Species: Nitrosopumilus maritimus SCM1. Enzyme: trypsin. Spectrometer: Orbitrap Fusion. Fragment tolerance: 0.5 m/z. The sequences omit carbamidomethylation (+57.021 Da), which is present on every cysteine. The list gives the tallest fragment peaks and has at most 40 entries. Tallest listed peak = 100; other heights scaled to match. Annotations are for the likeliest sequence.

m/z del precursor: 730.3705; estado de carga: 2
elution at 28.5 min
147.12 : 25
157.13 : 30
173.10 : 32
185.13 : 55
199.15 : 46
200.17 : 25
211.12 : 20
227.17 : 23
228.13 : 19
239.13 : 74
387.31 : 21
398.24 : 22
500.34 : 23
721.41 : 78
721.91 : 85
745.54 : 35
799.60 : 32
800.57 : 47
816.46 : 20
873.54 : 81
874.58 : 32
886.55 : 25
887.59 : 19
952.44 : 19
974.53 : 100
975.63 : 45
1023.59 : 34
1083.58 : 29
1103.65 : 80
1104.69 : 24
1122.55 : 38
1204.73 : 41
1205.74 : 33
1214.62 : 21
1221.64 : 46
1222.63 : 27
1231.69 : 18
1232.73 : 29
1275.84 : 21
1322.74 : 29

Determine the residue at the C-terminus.
Lysine (K)

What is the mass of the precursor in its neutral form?
1458.726 Da, obtained as 2 × (m/z − 1.00728).

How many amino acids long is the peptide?
It contains 13 residues.

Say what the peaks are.
y1: 147.12
a2: 211.12
b2: 239.13
parent-H2O 2+: 721.41
y8: 952.44
y9: 1023.59
b10: 1083.58
y10: 1122.55
b11: 1214.62
y11: 1221.64
y11 isotope: 1222.63
y12: 1322.74

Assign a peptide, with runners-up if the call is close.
{"HTVVASEMIDMVK": "secure"}

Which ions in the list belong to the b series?
b2, b10 and b11.

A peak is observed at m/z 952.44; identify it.
m/z 952.44 is labelled y8, which refers to the last 8 residues (SEMIDMVK), charge 1+.

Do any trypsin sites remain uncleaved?
None present.